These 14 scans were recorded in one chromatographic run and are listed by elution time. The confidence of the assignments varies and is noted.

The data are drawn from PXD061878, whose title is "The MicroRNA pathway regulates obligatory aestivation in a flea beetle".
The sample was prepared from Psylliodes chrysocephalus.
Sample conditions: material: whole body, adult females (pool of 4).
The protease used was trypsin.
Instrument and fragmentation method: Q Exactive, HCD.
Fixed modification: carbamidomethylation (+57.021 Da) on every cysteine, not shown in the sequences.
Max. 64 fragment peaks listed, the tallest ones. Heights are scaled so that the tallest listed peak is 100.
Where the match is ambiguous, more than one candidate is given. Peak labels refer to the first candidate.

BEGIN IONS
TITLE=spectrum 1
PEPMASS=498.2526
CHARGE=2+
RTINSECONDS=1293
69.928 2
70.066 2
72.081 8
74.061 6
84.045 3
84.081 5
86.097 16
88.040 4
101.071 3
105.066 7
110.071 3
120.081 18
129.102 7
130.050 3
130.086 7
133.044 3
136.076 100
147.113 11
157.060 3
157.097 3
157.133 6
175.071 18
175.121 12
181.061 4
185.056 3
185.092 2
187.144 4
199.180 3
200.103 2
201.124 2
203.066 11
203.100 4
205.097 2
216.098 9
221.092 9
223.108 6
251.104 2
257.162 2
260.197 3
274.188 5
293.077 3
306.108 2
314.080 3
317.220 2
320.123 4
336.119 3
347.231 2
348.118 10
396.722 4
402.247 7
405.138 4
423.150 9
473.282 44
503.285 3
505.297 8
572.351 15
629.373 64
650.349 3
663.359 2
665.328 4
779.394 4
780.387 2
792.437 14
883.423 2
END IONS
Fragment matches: 175.121 -> y1 +R, 274.188 -> y2 +V, 402.247 -> y3 +Q, 473.282 -> y4 +A, 572.351 -> y5 +V, 629.373 -> y6 +G, 792.437 -> y7 +Y, 396.722 -> y7^2, 203.066 -> b2 +DS, 423.150 -> b4 +YG, 257.162 -> y2-NH3, 185.056 -> b2-H2O, 348.118 -> b3-H2O, 405.138 -> b4-H2O, 88.040 -> a1, 175.071 -> a2, 129.102 -> int GV-CO, 157.097 -> int GV, 200.103 -> int AQ, 221.092 -> int YG, 223.108 -> int SY-CO, 251.104 -> int SY, 72.081 -> Imm-V, 84.045 -> Imm-Q-NH3, 101.071 -> Imm-Q, 136.076 -> Imm-Y
Proposed peptide: DSYGVAQVR with an M+1 precursor, 99%
Monoisotopic mass: 993.4880 Da; Share of listed intensity explained: 68%; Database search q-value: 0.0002

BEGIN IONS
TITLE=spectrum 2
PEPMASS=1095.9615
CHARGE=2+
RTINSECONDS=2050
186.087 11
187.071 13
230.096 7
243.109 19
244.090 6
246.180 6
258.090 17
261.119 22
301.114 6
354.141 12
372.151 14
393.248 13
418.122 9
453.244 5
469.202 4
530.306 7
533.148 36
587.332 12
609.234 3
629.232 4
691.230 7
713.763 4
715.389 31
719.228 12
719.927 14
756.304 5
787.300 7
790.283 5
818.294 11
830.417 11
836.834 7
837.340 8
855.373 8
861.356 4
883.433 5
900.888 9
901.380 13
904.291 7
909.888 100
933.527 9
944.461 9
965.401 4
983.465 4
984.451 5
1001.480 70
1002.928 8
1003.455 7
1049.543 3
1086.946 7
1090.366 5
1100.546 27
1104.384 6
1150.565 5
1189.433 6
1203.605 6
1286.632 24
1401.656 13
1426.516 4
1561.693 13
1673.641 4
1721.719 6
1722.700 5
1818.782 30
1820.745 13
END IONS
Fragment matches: 246.180 -> y2 +VK, 393.248 -> y3 +F, 530.306 -> y4 +H, 587.332 -> y5 +G, 715.389 -> y7 +GA, 830.417 -> y8 +D, 944.461 -> y9 +N, 1001.480 -> y10 +G, 1100.546 -> y11 +V, 1286.632 -> y12 +W, 1401.656 -> y13 +D, 1561.693 -> y14 +C, 1721.719 -> y15 +C, 861.356 -> y15^2, 1818.782 -> y16 +P, 909.888 -> y16^2, 187.071 -> b2 +AD, 244.090 -> b3 +G, 372.151 -> b4 +Q, 469.202 -> b5 +P, 629.232 -> b6 +C, 904.291 -> b8 +CD, 1090.366 -> b9 +W, 1189.433 -> b10 +V, 983.465 -> y10-H2O, 984.451 -> y10-NH3, 900.888 -> y16-H2O^2, 901.380 -> y16-NH3^2, 965.401 -> y17-NH3^2, 354.141 -> b4-H2O, 1086.946 -> precursor-NH3^2, 186.087 -> int GQ, 230.096 -> int PC-CO, 258.090 -> int PC, 301.114 -> int DGQ, 418.122 -> int PCC, 533.148 -> int PCCD, 719.228 -> int PCCDW, 818.294 -> int PCCDWV
Proposed peptide: ADGQPCCDWVGNDGAGHFVK with an M+1 precursor, 99%
Monoisotopic mass: 2188.9055 Da; Share of listed intensity explained: 76%; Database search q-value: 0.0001

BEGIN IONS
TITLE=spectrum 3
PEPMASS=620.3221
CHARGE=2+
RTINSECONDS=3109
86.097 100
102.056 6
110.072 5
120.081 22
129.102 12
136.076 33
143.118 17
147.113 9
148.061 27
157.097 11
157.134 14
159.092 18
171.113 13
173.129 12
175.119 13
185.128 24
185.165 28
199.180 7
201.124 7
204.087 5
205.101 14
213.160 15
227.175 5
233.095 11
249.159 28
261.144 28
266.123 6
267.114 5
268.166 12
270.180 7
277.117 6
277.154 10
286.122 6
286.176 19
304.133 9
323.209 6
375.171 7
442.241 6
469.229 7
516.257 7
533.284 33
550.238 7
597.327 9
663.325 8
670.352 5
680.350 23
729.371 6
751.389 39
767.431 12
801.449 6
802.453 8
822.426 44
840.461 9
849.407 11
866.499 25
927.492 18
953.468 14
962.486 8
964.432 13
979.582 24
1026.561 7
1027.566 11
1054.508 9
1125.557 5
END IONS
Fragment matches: 175.119 -> y1 +R, 533.284 -> y4 +PNF, 680.350 -> y5 +F, 751.389 -> y6 +A, 822.426 -> y7 +A, 953.468 -> y8 +M, 1054.508 -> y9 +T, 1125.557 -> y10 +A, 185.128 -> b2 +LA, 286.176 -> b3 +T, 516.257 -> y4-NH3, 663.325 -> y5-NH3, 268.166 -> b3-H2O, 157.134 -> a2, 205.101 -> int TM-CO, 233.095 -> int TM, 286.122 -> int ATM-H2O, 304.133 -> int ATM, 375.171 -> int ATMA, 86.097 -> Imm-L/I, 120.081 -> Imm-F
Proposed peptide: LATMAAFPNFR with an M+1 precursor, 99%
Monoisotopic mass: 1237.6278 Da; Share of listed intensity explained: 46%; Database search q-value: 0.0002

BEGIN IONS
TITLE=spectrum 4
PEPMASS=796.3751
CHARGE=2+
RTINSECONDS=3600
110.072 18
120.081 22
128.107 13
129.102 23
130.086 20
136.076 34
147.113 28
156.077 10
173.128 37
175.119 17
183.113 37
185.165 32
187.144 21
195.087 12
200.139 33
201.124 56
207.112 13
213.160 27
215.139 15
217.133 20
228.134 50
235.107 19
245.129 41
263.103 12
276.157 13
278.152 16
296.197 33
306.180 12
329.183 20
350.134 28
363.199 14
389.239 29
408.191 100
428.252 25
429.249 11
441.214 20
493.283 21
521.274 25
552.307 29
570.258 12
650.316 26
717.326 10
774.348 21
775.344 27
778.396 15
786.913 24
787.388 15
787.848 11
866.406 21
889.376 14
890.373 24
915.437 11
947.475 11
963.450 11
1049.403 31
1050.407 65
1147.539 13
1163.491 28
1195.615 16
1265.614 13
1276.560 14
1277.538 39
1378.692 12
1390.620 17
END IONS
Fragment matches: 147.113 -> y1 +K, 278.152 -> y2 +M, 441.214 -> y3 +Y, 570.258 -> y4 +E, 717.326 -> y5 +F, 774.348 -> y6 +G, 889.376 -> y7 +D, 1049.403 -> y8 +C, 201.124 -> b2 +VT, 428.252 -> b4 +LN, 129.102 -> y1-H2O, 130.086 -> y1-NH3, 183.113 -> b2-H2O, 296.197 -> b3-H2O, 173.128 -> a2, 329.183 -> int TLN, 120.081 -> Imm-F, 136.076 -> Imm-Y, 775.344 -> y6 13C, 890.373 -> y7 13C, 1050.407 -> y8 13C
Proposed peptide: VTLNICDGFEYMK with an M+2 precursor, 99%
Monoisotopic mass: 1588.7266 Da; Share of listed intensity explained: 38%; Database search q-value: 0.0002

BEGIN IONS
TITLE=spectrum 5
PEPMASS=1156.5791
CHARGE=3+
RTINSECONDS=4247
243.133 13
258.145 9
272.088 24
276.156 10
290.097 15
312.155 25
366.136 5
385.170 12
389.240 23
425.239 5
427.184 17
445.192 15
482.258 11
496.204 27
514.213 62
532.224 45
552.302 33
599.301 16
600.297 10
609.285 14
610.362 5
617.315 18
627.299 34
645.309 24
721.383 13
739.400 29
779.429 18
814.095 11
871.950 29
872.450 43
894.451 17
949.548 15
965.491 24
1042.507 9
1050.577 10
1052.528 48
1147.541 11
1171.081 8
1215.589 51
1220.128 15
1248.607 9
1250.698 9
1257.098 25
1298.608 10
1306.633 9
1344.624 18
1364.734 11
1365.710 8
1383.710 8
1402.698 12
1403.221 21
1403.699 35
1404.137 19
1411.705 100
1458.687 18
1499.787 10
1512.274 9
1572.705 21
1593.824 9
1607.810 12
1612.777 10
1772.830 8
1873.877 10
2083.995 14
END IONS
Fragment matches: 276.156 -> y2 +EK, 389.240 -> y3 +L, 552.302 -> y4 +Y, 779.429 -> y6 +NI, 894.451 -> y7 +D, 965.491 -> y8 +A, 1052.528 -> y9 +S, 1215.589 -> y10 +Y, 1344.624 -> y11 +E, 1458.687 -> y12 +N, 1572.705 -> y13 +N, 1772.830 -> y15 +SL, 1873.877 -> y16 +T, 2083.995 -> y18 +PI, 1042.507 -> y18^2, 1171.081 -> y20^2 +KE, 1257.098 -> y22^2 +GD, 1306.633 -> y23^2 +V, 1411.705 -> y25^2 +PL, 1612.777 -> y29^2, 243.133 -> b2 +EI, 445.192 -> b4 +SD, 532.224 -> b5 +S, 645.309 -> b6 +I, 1383.710 -> b13, 1593.824 -> b15 +PI, 258.145 -> y2-H2O, 599.301 -> y10-H2O^2, 1248.607 -> y22-NH3^2, 1402.698 -> y25-H2O^2, 312.155 -> b3-H2O, 427.184 -> b4-H2O, 514.213 -> b5-H2O, 627.299 -> b6-H2O, 1365.710 -> b13-H2O, 617.315 -> a6, 272.088 -> int SDS-H2O, 290.097 -> int SDS, 482.258 -> int PLVGD
Proposed peptide: EISDSIPLVGDKEPITSLNNEYSADNIYLEK with an M+1 precursor, 99%
Monoisotopic mass: 3465.7039 Da; Share of listed intensity explained: 68%; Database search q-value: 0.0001

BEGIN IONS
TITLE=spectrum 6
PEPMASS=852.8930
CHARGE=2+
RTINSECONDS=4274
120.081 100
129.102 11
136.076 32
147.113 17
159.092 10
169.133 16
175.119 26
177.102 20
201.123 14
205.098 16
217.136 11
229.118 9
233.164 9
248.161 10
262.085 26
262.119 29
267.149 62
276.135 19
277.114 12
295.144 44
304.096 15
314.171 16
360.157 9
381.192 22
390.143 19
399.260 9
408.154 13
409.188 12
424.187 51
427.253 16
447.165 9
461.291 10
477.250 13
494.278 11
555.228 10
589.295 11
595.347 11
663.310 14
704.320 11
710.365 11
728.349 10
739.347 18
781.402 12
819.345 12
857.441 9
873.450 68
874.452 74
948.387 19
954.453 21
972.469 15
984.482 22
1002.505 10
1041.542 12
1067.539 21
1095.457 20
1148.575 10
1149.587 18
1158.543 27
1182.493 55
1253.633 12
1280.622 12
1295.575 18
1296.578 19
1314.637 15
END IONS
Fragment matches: 147.113 -> y1 +K, 248.161 -> y2 +T, 595.347 -> y5 +FSL, 710.365 -> y6 +D, 857.441 -> y7 +F, 972.469 -> y8 +D, 1158.543 -> y9 +W, 1314.637 -> y11 +GV, 262.085 -> b2 +M(ox)N, 390.143 -> b3 +Q, 447.165 -> b4 +G, 129.102 -> y1-H2O, 954.453 -> y8-H2O, 120.081 -> Imm-F, 159.092 -> Imm-W
Proposed peptide: M(ox)NQGVWDFDFSLTK with an M+1 precursor, 99%
Monoisotopic mass: 1702.7661 Da; Share of listed intensity explained: 24%; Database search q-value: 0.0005

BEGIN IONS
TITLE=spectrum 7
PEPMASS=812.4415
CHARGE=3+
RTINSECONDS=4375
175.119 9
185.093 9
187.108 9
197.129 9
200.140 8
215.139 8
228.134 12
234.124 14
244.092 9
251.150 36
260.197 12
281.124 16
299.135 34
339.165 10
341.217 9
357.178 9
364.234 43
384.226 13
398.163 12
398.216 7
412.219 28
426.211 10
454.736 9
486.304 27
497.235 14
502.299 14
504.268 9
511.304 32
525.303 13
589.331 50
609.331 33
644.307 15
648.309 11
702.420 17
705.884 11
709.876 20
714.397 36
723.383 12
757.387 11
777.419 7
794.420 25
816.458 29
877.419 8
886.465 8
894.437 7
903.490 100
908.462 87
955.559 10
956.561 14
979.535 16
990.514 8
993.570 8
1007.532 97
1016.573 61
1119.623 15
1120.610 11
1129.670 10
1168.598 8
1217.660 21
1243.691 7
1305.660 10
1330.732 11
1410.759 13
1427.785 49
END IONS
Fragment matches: 260.197 -> y2 +IK, 502.299 -> y4 +NQ, 589.331 -> y5 +S, 702.420 -> y6 +I, 816.458 -> y7 +N, 903.490 -> y8 +S, 1016.573 -> y9 +L, 1243.691 -> y11 +NL, 1330.732 -> y12 +S, 1427.785 -> y13 +P, 714.397 -> y13^2, 251.150 -> b2 +LH, 364.234 -> b3 +I, 511.304 -> b4 +F, 723.383 -> b6 +PD, 794.420 -> b7 +A, 908.462 -> b8 +N, 454.736 -> b8^2, 1007.532 -> b9 +V, 504.268 -> b9^2, 1305.660 -> b12 +PSN, 709.876 -> b13^2 +L, 886.465 -> y8-NH3, 1410.759 -> y13-NH3, 705.884 -> y13-NH3^2, 990.514 -> b9-NH3, 979.535 -> a9, 1217.660 -> precursor^2, 185.093 -> int PS, 197.129 -> int VP, 200.140 -> int NL-CO, 228.134 -> int NL, 281.124 -> int PSN-H2O, 299.135 -> int PSN, 341.217 -> int NLL, 398.216 -> int HIF, 412.219 -> int PSNL, 497.235 -> int PDANV, 525.303 -> int PSNLL
Proposed peptide: LHIFPDANVPSNLLSNISNQIK with an M+1 precursor, 99%
Monoisotopic mass: 2433.3016 Da; Share of listed intensity explained: 77%; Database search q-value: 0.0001

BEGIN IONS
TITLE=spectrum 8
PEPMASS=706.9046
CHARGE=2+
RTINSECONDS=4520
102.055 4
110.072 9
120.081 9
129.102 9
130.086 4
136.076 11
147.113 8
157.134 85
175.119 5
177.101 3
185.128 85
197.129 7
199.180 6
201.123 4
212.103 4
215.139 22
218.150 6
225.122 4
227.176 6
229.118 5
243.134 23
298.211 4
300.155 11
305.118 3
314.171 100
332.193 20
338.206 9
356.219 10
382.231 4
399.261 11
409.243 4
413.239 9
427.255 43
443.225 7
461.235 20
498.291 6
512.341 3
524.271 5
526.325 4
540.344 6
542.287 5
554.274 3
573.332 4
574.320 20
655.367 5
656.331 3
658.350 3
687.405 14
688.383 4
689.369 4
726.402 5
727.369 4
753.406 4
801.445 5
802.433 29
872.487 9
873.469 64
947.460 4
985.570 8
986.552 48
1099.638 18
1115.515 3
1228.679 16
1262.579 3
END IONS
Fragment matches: 147.113 -> y1 +K, 218.150 -> y2 +A, 332.193 -> y3 +N, 461.235 -> y4 +Q(deam), 574.320 -> y5 +I, 687.405 -> y6 +I, 802.433 -> y7 +D, 873.469 -> y8 +A, 986.552 -> y9 +L, 1099.638 -> y10 +I, 1228.679 -> y11 +E, 185.128 -> b2 +AI, 314.171 -> b3 +E, 427.255 -> b4 +I, 540.344 -> b5 +L, 726.402 -> b7 +AD, 129.102 -> y1-H2O, 130.086 -> y1-NH3, 201.123 -> y2-NH3, 443.225 -> y4-H2O, 409.243 -> b4-H2O, 157.134 -> a2, 399.261 -> a4, 199.180 -> int IL-CO, 215.139 -> int IE-CO, 225.122 -> int IE-H2O, 227.176 -> int IL, 229.118 -> int DI, 243.134 -> int IE, 298.211 -> int ILA, 300.155 -> int LAD, 338.206 -> int IEI-H2O, 356.219 -> int IEI, 413.239 -> int ILAD, 102.055 -> Imm-E
Proposed peptide: AIEILADIIQ(deam)NAK, 98%
Monoisotopic mass: 1411.7922 Da; Share of listed intensity explained: 84%; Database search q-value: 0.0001

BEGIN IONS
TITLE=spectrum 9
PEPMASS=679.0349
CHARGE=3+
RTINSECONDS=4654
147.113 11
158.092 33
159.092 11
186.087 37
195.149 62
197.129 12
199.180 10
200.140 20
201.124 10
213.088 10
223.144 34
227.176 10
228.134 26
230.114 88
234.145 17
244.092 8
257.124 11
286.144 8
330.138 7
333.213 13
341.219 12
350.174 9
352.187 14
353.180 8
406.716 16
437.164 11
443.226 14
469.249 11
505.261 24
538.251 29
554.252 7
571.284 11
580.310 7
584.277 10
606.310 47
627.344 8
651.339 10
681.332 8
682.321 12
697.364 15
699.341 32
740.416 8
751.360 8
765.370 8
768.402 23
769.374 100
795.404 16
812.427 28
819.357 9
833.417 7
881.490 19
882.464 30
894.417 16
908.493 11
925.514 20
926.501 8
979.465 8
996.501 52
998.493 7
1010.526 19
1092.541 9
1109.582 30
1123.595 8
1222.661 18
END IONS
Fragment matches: 147.113 -> y1 +K, 234.145 -> y2 +S, 333.213 -> y3 +V, 505.261 -> y5 +GD, 606.310 -> y6 +T, 769.374 -> y7 +Y, 882.464 -> y8 +I, 996.501 -> y9 +N, 1109.582 -> y10 +I, 1222.661 -> y11 +L, 881.490 -> y16^2, 186.087 -> b2 +NA, 330.138 -> b4 +SG, 443.226 -> b5 +I, 571.284 -> b6 +Q, 699.341 -> b7 +Q, 812.427 -> b8 +I, 925.514 -> b9 +L, 751.360 -> y7-H2O, 979.465 -> y9-NH3, 554.252 -> b6-NH3, 681.332 -> b7-H2O, 682.321 -> b7-NH3, 795.404 -> b8-NH3, 158.092 -> a2, 199.180 -> int IL-CO, 200.140 -> int IN-CO, 227.176 -> int IL, 228.134 -> int IN, 257.124 -> int QQ, 341.219 -> int LIN, 437.164 -> int YTGD
Proposed peptide: NASGIQQILINIYTGDVSK with an M+1 precursor, 99%
Monoisotopic mass: 2033.0793 Da; Share of listed intensity explained: 58%; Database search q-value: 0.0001

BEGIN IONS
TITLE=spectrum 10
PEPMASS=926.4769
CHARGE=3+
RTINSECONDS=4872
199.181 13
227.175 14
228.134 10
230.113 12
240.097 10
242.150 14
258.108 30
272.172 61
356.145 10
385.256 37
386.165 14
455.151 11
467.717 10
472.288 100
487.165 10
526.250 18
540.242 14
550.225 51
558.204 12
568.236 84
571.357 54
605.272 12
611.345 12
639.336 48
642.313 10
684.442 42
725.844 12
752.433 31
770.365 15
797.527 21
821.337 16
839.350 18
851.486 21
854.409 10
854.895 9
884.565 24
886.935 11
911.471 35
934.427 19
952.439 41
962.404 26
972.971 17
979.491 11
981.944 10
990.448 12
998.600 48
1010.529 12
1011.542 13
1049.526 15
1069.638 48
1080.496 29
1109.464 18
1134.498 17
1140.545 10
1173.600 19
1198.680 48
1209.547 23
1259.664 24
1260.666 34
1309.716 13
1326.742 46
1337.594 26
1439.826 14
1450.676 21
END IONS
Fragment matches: 272.172 -> y2 +PR, 385.256 -> y3 +L, 472.288 -> y4 +S, 571.357 -> y5 +V, 684.442 -> y6 +L, 797.527 -> y7 +L, 884.565 -> y8 +S, 998.600 -> y9 +N, 1069.638 -> y10 +A, 1198.680 -> y11 +E, 1326.742 -> y12 +Q, 1439.826 -> y13 +L, 455.151 -> b4, 568.236 -> b5 +L, 839.350 -> b8 +PSS, 952.439 -> b9 +I, 1080.496 -> b10 +Q, 1209.547 -> b11 +E, 605.272 -> b11^2, 1337.594 -> b12 +Q, 1450.676 -> b13 +L, 725.844 -> b13^2, 990.448 -> b18^2, 228.134 -> y4-NH3^2, 1309.716 -> y12-NH3, 550.225 -> b5-H2O, 821.337 -> b8-H2O, 934.427 -> b9-H2O, 467.717 -> b9-H2O^2, 981.944 -> b18-NH3^2, 540.242 -> a5, 199.181 -> int LL-CO, 227.175 -> int LL, 230.113 -> int QE-CO, 240.097 -> int QE-H2O, 242.150 -> int IQ, 258.108 -> int QE, 386.165 -> int QEQ, 642.313 -> int PSSIQE
Proposed peptide: HDDSLPSSIQEQLQEANSLLVSLPR with an M+1 precursor, 99%
Monoisotopic mass: 2775.4039 Da; Share of listed intensity explained: 71%; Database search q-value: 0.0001

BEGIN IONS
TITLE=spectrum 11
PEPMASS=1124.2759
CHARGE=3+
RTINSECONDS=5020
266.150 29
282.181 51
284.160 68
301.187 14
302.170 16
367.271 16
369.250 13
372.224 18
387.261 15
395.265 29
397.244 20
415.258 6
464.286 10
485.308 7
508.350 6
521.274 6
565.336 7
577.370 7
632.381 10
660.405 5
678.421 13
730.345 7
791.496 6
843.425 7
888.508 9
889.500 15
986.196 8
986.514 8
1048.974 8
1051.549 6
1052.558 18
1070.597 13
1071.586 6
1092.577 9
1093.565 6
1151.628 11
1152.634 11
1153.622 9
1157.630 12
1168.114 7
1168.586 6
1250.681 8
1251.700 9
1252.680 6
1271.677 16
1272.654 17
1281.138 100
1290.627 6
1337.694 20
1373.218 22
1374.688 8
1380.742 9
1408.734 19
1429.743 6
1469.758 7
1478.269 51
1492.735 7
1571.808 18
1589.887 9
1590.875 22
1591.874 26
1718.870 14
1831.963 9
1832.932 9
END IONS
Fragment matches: 301.187 -> y3 +GPK, 372.224 -> y4 +A, 485.308 -> y5 +I, 632.381 -> y6 +F, 1070.597 -> y10, 1157.630 -> y11 +S, 1271.677 -> y12 +N, 1408.734 -> y13 +H, 1571.808 -> y14 +Y, 1718.870 -> y15 +F, 1831.963 -> y16 +L, 1168.114 -> y21^2, 1281.138 -> y23^2 +PE, 1337.694 -> y24^2 +L, 1373.218 -> y25^2 +A, 1429.743 -> y26^2 +I, 1478.269 -> y27^2 +P, 1052.558 -> y29^3 +SL, 302.170 -> b3 +LTS, 415.258 -> b4 +L, 1093.565 -> y20-H2O^2, 1272.654 -> y23-NH3^2, 1469.758 -> y27-NH3^2, 284.160 -> b3-H2O, 397.244 -> b4-H2O, 678.421 -> b7-H2O, 791.496 -> b8-H2O, 387.261 -> a4, 282.181 -> int PIA, 395.265 -> int LPIA
Proposed peptide: LTSLPIALPEMTSALLFYHNSPNQVFIAGPK with an M+1 precursor, 99%
Monoisotopic mass: 3368.7843 Da; Share of listed intensity explained: 65%; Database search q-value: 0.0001

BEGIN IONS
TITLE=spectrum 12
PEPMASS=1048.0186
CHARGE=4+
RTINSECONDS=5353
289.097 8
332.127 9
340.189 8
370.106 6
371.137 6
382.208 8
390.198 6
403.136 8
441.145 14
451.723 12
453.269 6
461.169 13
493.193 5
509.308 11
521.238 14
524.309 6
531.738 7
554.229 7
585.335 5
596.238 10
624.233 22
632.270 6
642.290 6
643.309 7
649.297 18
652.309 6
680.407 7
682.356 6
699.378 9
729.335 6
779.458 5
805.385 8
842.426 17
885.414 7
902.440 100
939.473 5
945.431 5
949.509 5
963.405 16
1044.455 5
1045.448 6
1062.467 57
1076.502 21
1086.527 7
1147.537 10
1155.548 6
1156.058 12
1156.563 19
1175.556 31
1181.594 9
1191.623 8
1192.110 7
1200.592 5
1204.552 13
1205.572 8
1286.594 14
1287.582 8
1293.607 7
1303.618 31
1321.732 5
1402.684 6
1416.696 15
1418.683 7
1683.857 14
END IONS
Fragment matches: 390.198 -> y3 +ENK, 521.238 -> y4 +M, 649.297 -> y5 +Q, 805.385 -> y7 +GV, 902.440 -> y8 +P, 451.723 -> y8^2, 1062.467 -> y9 +C, 531.738 -> y9^2, 1175.556 -> y10 +L, 652.309 -> y11^2 +Q, 1416.696 -> y12 +I, 1683.857 -> y15 +PGL, 842.426 -> y15^2, 1191.623 -> y21^2, 332.127 -> b3 +MAE, 461.169 -> b4 +E, 624.233 -> b5 +Y, 963.405 -> b8 +PEL, 1076.502 -> b9 +I, 1147.537 -> b10 +A, 1204.552 -> b11 +G, 1303.618 -> b12 +V, 1402.684 -> b13 +V, 632.270 -> y5-NH3, 885.414 -> y8-NH3, 1044.455 -> y9-H2O, 1045.448 -> y9-NH3, 1286.594 -> y11-NH3, 643.309 -> y11-H2O^2, 596.238 -> a5, 289.097 -> int CQ, 382.208 -> int NPGL, 403.136 -> int CQN, 453.269 -> int PELI, 493.193 -> int AEEY, 509.308 -> int PGLIQ, 524.309 -> int PELIA, 585.335 -> int PLFLN, 642.290 -> int PGVQME, 699.378 -> int PLFLNN
Proposed peptide: MAEEYPELIAGVVCQNPLFLNNPGLIQLCPGVQMENK with an M+3 precursor, 60%; MAEEYPELIAGVVCQNPLFLNN(deam)PGLIQLCPGVQMENK with an M+2 precursor, 15%; MAEEYPELIAGVVCQNPLFLN(deam)NPGLIQLCPGVQMENK with an M+2 precursor, 15%; MAEEYPELIAGVVCQN(deam)PLFLNNPGLIQLCPGVQMENK with an M+2 precursor, 10%

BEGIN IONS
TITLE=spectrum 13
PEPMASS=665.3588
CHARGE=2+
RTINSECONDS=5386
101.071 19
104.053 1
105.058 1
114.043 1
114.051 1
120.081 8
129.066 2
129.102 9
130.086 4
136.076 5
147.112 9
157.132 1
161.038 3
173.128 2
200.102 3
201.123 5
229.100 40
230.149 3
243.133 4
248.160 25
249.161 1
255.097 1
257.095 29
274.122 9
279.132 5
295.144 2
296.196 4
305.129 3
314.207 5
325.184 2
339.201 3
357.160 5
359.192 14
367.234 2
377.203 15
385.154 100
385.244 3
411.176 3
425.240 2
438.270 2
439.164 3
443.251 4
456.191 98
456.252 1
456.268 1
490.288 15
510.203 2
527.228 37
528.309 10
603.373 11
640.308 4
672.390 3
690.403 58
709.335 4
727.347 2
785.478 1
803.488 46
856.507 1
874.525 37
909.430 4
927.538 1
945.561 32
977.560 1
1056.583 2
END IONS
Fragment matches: 147.112 -> y1 +K, 248.160 -> y2 +T, 377.203 -> y3 +E, 490.288 -> y4 +L, 603.373 -> y5 +L, 690.403 -> y6 +S, 803.488 -> y7 +I, 874.525 -> y8 +A, 945.561 -> y9 +A, 274.122 -> b2 +CI, 385.154 -> b3 +Q(-nh3), 456.191 -> b4 +A, 527.228 -> b5 +A, 640.308 -> b6 +I, 727.347 -> b7 +S, 129.102 -> y1-H2O, 130.086 -> y1-NH3, 230.149 -> y2-H2O, 359.192 -> y3-H2O, 672.390 -> y6-H2O, 785.478 -> y7-H2O, 856.507 -> y8-H2O, 439.164 -> b4-NH3, 510.203 -> b5-NH3, 709.335 -> b7-H2O, 357.160 -> a3, 173.128 -> int IS-CO, 201.123 -> int IS, 243.133 -> int LE, 296.196 -> int ISL-H2O, 314.207 -> int ISL, 385.244 -> int AISL, 443.251 -> int SLLE
Proposed peptide: CIQ(-nh3)AAISLLETK, 75%; anything else, 25%

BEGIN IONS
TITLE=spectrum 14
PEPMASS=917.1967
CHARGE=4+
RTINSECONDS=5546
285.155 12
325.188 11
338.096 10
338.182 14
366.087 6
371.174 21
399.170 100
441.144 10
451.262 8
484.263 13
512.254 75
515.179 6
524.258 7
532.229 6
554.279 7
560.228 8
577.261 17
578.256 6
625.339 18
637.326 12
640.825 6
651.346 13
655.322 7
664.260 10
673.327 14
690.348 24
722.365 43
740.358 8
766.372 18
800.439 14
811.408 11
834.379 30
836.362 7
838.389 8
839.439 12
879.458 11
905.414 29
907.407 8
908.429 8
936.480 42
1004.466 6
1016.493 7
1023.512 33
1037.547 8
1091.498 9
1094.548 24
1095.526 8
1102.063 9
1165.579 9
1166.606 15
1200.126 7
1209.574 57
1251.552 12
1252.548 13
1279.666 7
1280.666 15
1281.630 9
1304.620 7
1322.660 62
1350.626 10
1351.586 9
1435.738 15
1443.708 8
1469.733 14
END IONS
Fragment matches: 664.260 -> y5, 834.379 -> y7 +GL, 905.414 -> y8 +A, 1004.466 -> y9 +V, 1091.498 -> y10 +S, 1251.552 -> y11 +C, 1350.626 -> y12 +V, 577.261 -> b5, 690.348 -> b6 +I, 560.228 -> b5-NH3, 673.327 -> b6-NH3, 1252.548 -> y11 13C
Proposed peptide: IADNYIPDLIDTLASQMNPQVVCSVAGLCNNEK with an M+3 precursor, 85%; anything else, 15%
Monoisotopic mass: 3661.7426 Da; Share of listed intensity explained: 17%; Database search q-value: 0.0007